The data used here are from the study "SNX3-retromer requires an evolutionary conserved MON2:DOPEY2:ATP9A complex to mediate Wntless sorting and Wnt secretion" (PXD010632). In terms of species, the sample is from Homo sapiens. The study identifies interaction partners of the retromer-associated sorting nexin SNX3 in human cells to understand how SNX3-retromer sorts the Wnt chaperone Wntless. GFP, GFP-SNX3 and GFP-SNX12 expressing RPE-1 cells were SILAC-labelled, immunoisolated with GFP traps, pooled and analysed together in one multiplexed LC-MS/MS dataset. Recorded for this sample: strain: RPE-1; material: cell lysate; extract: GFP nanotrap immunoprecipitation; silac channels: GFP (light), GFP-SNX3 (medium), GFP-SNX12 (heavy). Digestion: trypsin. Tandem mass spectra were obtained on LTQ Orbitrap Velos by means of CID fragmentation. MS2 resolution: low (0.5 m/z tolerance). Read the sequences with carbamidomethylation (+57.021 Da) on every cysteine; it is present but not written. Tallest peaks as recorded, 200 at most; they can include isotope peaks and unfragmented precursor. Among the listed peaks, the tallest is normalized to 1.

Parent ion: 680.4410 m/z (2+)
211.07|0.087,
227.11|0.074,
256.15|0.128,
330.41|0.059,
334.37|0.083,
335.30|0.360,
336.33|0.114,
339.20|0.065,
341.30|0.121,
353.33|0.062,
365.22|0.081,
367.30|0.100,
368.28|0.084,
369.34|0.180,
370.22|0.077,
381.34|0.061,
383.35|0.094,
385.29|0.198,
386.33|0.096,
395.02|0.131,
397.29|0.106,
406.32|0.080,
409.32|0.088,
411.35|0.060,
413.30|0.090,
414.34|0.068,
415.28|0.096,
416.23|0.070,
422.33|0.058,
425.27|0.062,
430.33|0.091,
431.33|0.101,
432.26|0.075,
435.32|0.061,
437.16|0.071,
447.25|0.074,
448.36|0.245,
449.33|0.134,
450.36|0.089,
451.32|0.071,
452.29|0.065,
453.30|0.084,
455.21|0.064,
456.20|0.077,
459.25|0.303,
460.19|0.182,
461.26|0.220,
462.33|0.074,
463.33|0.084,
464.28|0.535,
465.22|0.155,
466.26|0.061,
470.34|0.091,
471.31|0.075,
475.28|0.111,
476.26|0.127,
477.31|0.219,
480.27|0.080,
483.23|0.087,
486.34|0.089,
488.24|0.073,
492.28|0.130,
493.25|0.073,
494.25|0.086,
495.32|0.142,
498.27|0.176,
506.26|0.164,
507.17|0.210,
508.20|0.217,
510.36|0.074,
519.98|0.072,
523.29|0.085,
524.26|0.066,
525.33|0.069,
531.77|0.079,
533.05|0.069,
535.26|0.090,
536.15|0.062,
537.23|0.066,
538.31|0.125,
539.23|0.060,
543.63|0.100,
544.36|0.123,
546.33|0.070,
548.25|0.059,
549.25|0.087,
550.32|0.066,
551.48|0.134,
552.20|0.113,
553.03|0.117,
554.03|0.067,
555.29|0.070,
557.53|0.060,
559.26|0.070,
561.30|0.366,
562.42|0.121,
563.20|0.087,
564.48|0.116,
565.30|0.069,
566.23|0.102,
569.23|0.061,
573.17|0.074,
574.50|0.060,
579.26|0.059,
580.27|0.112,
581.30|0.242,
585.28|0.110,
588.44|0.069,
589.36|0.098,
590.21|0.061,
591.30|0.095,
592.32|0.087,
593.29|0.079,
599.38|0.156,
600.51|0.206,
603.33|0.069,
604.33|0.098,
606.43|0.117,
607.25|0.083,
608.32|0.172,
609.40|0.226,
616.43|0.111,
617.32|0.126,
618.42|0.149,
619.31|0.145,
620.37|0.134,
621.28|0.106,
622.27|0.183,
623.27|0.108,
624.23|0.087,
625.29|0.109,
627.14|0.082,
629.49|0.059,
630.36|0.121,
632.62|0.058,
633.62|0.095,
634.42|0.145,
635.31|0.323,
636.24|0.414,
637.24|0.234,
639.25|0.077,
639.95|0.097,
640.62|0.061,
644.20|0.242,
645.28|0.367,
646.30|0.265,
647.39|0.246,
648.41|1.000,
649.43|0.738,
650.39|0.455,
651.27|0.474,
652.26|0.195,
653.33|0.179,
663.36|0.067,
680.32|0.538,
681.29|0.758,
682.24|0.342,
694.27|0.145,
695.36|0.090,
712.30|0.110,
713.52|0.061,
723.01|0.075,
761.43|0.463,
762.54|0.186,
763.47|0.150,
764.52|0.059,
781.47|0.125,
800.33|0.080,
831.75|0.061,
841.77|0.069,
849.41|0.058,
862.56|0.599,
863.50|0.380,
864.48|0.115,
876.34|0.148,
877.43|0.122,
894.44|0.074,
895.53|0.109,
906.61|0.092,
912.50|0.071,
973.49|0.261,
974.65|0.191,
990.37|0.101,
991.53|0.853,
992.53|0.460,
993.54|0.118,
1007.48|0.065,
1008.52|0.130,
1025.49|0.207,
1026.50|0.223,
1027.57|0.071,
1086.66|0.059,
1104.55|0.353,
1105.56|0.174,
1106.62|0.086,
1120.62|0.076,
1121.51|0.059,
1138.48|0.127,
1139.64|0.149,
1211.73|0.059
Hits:
* AALLETLSLLLAK[Label:2H(4)]	0.99
Modified residues: a SILAC label on K13; Formula: C63H110[2H]4N14O18; Matched intensity: 26%; Backbone bonds with an ion: 9 of 12; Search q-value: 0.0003; Protein: Stalled ribosome sensor GCN1 (GCN1, Q92616); Location: 2324-2336; Protein's organism: Homo sapiens; Precursor neutral mass: 1358.867 Da
Peak assignments: 335.30 -> y3, 448.36 -> y4, 561.30 -> y5, 648.41 -> y6, 761.43 -> y7, 862.56 -> y8, 991.53 -> y9, 1104.55 -> y10, 645.28 -> y12^2, 256.15 -> b3, 369.34 -> b4, 498.27 -> b5, 599.38 -> b6, 712.30 -> b7, 912.50 -> b9, 1025.49 -> b10, 1086.66 -> y10-H2O, 480.27 -> b5-H2O, 581.30 -> b6-H2O, 781.47 -> b8-H2O, 894.44 -> b9-H2O, 1007.48 -> b10-H2O, 1120.62 -> b11-H2O, 562.42 -> y5 iso1, 762.54 -> y7 iso1, 863.50 -> y8 iso1, 992.53 -> y9 iso1, 1105.56 -> y10 iso1, 1121.51 -> b11-H2O iso1